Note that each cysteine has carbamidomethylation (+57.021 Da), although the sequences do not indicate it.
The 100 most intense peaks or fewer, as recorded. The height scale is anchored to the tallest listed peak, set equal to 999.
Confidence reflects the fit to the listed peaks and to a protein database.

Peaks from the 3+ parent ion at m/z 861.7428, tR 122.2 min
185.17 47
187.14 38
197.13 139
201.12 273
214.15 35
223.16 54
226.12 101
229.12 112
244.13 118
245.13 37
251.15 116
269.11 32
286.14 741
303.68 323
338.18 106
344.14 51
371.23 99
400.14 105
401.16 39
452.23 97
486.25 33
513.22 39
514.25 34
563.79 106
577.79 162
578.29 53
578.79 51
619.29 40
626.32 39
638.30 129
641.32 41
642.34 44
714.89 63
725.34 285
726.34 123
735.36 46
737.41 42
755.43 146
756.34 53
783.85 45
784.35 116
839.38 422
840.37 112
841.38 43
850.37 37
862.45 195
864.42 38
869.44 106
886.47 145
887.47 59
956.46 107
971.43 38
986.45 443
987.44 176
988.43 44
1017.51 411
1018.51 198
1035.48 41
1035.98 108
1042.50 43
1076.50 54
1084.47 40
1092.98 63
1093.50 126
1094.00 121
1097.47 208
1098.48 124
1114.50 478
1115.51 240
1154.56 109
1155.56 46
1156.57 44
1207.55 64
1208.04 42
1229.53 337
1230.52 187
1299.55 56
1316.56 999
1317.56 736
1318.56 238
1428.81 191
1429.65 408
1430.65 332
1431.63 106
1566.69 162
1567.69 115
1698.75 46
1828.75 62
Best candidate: GLDIDKIMMHLSDQFNSWNYR [0.99]
Mods: none
Elemental formula: C114H171N31O34S2
Monoisotopic mass: 2582.2046 Da
Bond coverage: 17 of 20
From protein: YrdC-like domain-containing protein (SMU_1377c, Q8DTG7)
Taxon: Streptococcus mutans
Measured neutral mass: 2582.207 Da
Residues whose order the peaks leave open: G1-D3, Y20-R21
Annotation: y10 at 1316.56, b3 at 286.14, y10 13C at 1317.56, y8 at 1114.50, y7 at 986.45, y6 at 839.38, b9 at 1017.51, y11 at 1429.65, y9 at 1229.53, y11 13C at 1430.65, y5 at 725.34, LS internal at 201.12, y8 13C at 1115.51, y10 13C2 at 1318.56, y8-NH3 at 1097.47, b9 13C at 1018.51, y7 13C at 987.44, y12 at 1566.69, b10 2+ at 577.79, b7 at 755.43, b8 at 886.47, y4 at 638.30, y8-NH3 13C at 1098.48, y5 13C at 726.34, DK internal at 244.13, HL internal at 251.15, y12 13C at 1567.69, y6 13C at 840.37, LD internal at 229.12, b10 at 1154.56, b8-NH3 at 869.44, y2 at 338.18, MMH internal at 400.14, y3 at 452.23, y17 2+ at 1092.98, b8 13C at 887.47, HL-CO internal at 223.16, b10 2+ 13C at 578.29, b10 2+ 13C2 at 578.79, DID internal at 344.14, b10 13C at 1155.56, b13 2+ at 735.36, y12 2+ at 783.85, b6 at 642.34, b10 13C2 at 1156.57, y6 13C2 at 841.38, b7-H2O at 737.41, y16 2+ at 1035.48, y17-NH3 2+ at 1084.47, y15 2+ at 971.43, IM internal at 245.13, b5 at 514.25, MH internal at 269.11

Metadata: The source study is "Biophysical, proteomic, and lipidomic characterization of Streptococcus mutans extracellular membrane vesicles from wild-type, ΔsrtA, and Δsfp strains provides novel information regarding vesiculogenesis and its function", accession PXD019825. The sample derives from Streptococcus mutans serotype C. Bligh and Dyer protein extraction, trypsin/Lys-C digestion, nanoLC on C18 with a 260 min gradient, Q Exactive HF Orbitrap, label-free, data-dependent acquisition. Protease for the digest: trypsin. MS/MS acquired on Q Exactive HF.